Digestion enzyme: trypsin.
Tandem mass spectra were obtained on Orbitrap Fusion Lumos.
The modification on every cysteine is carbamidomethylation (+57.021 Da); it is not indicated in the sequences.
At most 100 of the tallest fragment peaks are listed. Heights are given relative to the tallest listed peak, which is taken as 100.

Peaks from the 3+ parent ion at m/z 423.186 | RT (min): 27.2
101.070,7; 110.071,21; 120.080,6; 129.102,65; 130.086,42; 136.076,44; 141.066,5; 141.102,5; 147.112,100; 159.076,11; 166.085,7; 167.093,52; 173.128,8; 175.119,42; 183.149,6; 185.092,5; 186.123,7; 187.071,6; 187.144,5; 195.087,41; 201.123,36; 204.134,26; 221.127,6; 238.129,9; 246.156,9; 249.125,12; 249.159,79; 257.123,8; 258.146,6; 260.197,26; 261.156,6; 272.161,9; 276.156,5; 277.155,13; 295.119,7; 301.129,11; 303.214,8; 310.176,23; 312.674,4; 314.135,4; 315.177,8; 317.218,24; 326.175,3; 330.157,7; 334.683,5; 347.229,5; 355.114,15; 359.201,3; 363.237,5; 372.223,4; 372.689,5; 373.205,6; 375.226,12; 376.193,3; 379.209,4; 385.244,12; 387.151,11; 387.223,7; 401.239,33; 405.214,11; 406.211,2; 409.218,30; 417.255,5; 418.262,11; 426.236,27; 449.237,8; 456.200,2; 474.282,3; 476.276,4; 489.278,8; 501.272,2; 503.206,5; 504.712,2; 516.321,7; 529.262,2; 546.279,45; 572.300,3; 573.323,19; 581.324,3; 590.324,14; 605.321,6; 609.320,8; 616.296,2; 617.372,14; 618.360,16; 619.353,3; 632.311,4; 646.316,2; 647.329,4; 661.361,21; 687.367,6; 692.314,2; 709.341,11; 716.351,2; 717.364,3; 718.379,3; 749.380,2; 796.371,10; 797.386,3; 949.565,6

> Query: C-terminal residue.
Arginine, R.

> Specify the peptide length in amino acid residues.
Its length is 11 residues.

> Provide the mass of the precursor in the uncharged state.
With 1.00728 as the proton mass, (m/z − 1.00728) × 3 = 1266.536 Da.

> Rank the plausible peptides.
{"AGNNDSYHYAR": "99%"}

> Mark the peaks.
101.070 a2 | 110.071 immonium H | 136.076 immonium Y | 175.119 y1 | 246.156 y2 | 409.218 y3 | 456.200 y7++ | 504.712 y8-NH3++ | 546.279 y4 | 692.314 y5-NH3 | 709.341 y5 | 796.371 y6

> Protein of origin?
1,4-alpha-glucan branching enzyme (g.36444, A0A1B6GZP8, Cuerna arida), residues 548 to 558.

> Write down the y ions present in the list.
y1, y2, y3, y4, y5, y6 and y7.

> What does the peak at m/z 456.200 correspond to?
m/z 456.200: y7++, the last 7 residues (DSYHYAR), charge 2+.

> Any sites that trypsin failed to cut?
No missed cleavages.